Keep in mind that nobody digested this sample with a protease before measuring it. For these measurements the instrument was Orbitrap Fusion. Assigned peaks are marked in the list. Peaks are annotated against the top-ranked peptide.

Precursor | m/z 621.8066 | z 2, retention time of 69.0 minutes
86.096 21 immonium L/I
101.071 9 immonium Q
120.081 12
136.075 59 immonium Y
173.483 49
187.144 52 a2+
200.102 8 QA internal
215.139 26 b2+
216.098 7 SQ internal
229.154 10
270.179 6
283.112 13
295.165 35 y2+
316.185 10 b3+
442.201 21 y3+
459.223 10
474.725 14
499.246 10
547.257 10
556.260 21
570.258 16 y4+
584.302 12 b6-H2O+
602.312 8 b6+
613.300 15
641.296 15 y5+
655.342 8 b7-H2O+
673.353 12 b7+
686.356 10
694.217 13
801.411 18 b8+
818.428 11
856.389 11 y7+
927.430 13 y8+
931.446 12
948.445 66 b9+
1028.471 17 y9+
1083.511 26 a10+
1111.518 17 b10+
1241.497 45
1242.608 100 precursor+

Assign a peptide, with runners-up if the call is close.
TLTASQAQM(ox)YL (0.99)